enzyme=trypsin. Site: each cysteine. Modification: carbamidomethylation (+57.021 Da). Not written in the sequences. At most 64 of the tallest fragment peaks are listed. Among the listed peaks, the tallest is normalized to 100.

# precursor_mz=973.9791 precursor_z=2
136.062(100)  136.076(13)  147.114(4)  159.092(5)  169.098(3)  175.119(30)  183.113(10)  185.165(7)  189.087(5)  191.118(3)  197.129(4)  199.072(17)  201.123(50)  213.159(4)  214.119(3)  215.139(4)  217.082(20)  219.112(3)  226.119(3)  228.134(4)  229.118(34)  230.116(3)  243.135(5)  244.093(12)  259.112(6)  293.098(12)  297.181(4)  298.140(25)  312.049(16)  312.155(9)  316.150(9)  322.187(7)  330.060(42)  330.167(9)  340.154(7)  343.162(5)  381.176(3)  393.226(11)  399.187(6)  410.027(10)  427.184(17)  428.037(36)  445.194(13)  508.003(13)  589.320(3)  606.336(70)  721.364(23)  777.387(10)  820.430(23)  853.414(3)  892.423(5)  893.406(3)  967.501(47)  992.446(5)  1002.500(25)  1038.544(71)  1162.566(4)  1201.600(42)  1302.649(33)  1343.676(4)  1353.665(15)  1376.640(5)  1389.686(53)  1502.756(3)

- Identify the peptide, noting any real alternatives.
  DLSELSTYAFVDNVAFR
Reliability: 99%
Other possibilities: none close

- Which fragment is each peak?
  175.119 y1, 322.187 y2, 393.226 y3, 606.336 y5, 721.364 y6, 820.430 y7, 967.501 y8, 1038.544 y9, 1201.600 y10, 1302.649 y11, 1389.686 y12, 1502.756 y13, 229.118 b2, 316.150 b3, 445.194 b4, 298.140 b3-18, 427.184 b4-18, 201.123 a2, 189.087 internal ST, 191.118 internal AF-28, 199.072 internal SE-18, 214.119 internal NV, 215.139 internal EL-28, 217.082 internal SE, 219.112 internal AF, 243.135 internal EL, 312.155 internal LSE-18, 330.167 internal LSE, 136.076 imm(Y)

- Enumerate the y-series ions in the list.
  y1, y2, y3, y5, y6, y7, y8, y9, y10, y11, y12 and y13.

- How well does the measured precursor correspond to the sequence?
  The calculated m/z equals 973.9784; accordingly, the error equals +0.8 ppm.